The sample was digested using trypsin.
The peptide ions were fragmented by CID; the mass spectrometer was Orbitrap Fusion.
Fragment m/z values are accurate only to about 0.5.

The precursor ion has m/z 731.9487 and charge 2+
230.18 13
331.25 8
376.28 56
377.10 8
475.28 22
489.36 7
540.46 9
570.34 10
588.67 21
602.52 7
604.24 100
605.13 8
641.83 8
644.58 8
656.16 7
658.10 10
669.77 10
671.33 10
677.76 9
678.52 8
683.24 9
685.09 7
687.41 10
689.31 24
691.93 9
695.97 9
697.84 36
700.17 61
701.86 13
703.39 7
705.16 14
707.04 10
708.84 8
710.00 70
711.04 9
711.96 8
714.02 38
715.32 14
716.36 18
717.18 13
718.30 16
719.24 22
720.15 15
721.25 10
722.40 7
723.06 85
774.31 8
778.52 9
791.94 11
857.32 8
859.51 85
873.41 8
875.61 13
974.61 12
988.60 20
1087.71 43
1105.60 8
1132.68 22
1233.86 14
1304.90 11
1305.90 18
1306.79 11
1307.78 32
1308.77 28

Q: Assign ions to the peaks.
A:
mz,ion
376.28,y(1)+ +K[TMT6plex]
475.28,y(2)+ +V
588.67,y(3)+ +L
689.31,y(4)+ +T
859.51,y(5)+ +K[Acetyl]
974.61,y(6)+ +D
1132.68,y(8)+ +GT
331.25,b(1)+ +[TMT6plex]-T
489.36,b(3)+ +GT
604.24,b(4)+ +D
774.31,b(5)+ +K[Acetyl]
875.61,b(6)+ +T
988.60,b(7)+ +L
1087.71,b(8)+ +V
570.34,y(3)-H2O+
857.32,b(6)-H2O+
723.06,parent-H2O++
377.10,y(1)+ isotope
605.13,b(4)+ isotope

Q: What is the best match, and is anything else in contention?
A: [TMT6plex]-TGTDK[Acetyl]TLVK[TMT6plex]
Estimated probability: 99%

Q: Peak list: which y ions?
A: y1, y2, y3, y4, y5, y6 and y8.

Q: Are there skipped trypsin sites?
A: No missed sites.